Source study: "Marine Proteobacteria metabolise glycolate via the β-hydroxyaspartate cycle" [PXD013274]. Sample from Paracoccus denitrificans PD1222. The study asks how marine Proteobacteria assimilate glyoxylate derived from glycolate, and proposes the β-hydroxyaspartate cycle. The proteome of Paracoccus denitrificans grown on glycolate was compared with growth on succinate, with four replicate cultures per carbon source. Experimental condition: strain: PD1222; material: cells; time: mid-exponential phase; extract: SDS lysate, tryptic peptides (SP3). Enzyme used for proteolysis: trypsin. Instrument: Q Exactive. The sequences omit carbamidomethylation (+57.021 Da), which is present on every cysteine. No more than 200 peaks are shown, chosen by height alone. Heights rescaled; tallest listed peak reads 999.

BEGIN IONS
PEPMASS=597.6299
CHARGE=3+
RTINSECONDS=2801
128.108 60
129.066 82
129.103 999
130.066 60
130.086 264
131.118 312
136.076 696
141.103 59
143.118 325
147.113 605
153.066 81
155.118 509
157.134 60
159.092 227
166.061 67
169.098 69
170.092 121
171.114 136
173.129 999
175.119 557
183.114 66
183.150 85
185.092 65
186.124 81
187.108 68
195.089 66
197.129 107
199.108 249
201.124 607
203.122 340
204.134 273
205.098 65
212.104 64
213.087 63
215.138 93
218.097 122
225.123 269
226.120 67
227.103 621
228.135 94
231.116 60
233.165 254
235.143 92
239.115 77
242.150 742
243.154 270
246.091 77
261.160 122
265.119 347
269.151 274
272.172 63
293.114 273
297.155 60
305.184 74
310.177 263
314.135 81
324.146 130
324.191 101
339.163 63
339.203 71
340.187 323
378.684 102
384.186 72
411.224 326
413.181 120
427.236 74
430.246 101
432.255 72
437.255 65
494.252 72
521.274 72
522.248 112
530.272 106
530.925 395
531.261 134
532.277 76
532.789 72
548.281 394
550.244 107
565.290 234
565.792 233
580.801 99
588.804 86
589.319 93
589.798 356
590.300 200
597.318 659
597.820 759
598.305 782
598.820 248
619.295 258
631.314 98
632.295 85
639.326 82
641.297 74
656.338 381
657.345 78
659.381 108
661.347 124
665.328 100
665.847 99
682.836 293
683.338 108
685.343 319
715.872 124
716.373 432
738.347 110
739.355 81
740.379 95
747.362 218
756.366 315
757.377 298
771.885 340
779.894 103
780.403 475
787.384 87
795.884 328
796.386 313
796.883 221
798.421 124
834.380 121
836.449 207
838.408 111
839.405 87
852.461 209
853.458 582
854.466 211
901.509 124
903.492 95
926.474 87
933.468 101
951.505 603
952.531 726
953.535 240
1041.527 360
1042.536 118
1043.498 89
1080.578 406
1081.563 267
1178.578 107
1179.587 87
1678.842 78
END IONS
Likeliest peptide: ISPEWHGWLHHTYK
How sure: 99%
Molecular formula: C86H115N23O20
Calculated monoisotopic mass: 1789.8689 Da
Precursor error: -0.6 ppm
Bonds covered: 11 of 13
Neutral mass: 1789.868 Da
Order taken from the database: I1-S2, G7-W8
Annotation: 129.103 is y1-18; 130.086 is y1-17; 136.076 is imm. Y; 147.113 is y1; 159.092 is imm. W; 173.129 is a2; 183.114 is b2-18; 201.124 is b2; 310.177 is y2; 314.135 is int SPE; 411.224 is y3; 413.181 is int PEW; 494.252 is int HGWL; 530.272 is y4-18; 530.925 is y12(3+); 531.261 is y12(3+) 13C; 548.281 is y4; 550.244 is int PEWH; 589.798 is y9(2+); 590.300 is y9(2+) 13C; 682.836 is y10(2+); 683.338 is y10(2+) 13C; 685.343 is y5; 738.347 is y11-18(2+); 747.362 is y11(2+); 795.884 is y12(2+); 796.386 is y12(2+) 13C; 796.883 is y12(2+) 13C2; 798.421 is y6; 1041.527 is y8; 1042.536 is y8 13C; 1178.578 is y9; 1179.587 is y9 13C